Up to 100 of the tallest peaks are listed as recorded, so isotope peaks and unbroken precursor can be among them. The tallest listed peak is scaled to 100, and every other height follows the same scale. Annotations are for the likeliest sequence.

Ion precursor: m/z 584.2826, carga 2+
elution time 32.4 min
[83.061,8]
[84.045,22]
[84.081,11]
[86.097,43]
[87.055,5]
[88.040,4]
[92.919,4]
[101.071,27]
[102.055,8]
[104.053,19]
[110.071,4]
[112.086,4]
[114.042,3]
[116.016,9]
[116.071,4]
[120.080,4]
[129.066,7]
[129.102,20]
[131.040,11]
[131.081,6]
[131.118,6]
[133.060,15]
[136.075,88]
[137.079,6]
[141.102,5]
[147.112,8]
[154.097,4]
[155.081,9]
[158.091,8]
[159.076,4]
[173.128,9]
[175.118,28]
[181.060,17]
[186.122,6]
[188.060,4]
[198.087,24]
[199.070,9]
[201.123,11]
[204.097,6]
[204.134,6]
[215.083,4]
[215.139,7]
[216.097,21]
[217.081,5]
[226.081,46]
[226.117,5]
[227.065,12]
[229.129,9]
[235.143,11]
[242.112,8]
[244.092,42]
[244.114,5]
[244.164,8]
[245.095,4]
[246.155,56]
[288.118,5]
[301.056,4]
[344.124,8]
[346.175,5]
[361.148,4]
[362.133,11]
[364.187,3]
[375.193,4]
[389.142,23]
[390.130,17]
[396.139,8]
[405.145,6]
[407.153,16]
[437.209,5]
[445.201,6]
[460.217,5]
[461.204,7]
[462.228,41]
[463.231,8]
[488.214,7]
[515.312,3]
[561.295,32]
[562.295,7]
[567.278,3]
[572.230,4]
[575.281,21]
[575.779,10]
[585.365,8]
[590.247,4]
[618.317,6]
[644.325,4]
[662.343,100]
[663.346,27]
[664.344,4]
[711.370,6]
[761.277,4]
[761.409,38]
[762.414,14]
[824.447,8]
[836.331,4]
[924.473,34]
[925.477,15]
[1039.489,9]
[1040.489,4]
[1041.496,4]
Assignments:
175.118  y1
246.155  y2
375.193  y3
462.228  y4
561.295  y5
662.343  y6
761.409  y7
924.473  y8
244.092  b2
407.153  b3
158.091  y1-NH3
229.129  y2-NH3
445.201  y4-NH3
226.081  b2-H2O
227.065  b2-NH3
389.142  b3-H2O
390.130  b3-NH3
488.214  b4-H2O
590.247  b5-NH3
101.071  a1
216.097  a2
575.281  parent-H2O++
173.128  internal-VT-CO
199.070  internal-SE-H2O
201.123  internal-VT
217.081  internal-SE
288.118  internal-SEA
346.175  internal-YVT-H2O
364.187  internal-YVT
84.045  immonium E-H2O
88.040  immonium D
102.055  immonium E
112.086  immonium R-NH3
136.075  immonium Y
137.079  immonium Y isotope
245.095  b2 isotope
463.231  y4 isotope
562.295  y5 isotope
575.779  parent-H2O++ isotope
663.346  y6 isotope
664.344  y6 2nd isotope
762.414  y7 isotope
925.477  y8 isotope
Interpretation: QDYVTVSEAR - 0.99
Mods: none; Formula: C49H78N14O19; Calculated mass: 1166.5568 Da; Error: -5.2 ppm; Bonds covered: 8 of 9; From protein: Bifunctional uridylyltransferase/uridylyl-removing enzyme (glnD, A0A0K2GAR8); Protein positions: 247-256; Organism: Nitrospira moscoviensis; Neutral mass: 1166.551 Da; Residues the ladder does not order: Q1-D2

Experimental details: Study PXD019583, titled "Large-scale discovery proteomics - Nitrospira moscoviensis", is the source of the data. The sample was obtained from Nitrospira moscoviensis. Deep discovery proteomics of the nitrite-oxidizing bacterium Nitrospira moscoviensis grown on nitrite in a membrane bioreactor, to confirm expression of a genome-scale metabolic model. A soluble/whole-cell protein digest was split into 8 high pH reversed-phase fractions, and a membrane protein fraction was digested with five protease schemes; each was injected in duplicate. Sample conditions: run type: fraction series; strain: M-1; genome: NZ_CP011801.1; material: cells; medium: NOB mineral salts medium with nitrite; setting: membrane bioreactor, steady state; extract: soluble protein fraction, high pH reversed-phase fractionated; fraction: high pH fraction 2. Protein cleavage by trypsin. Measurements were performed with Q Exactive as the instrument.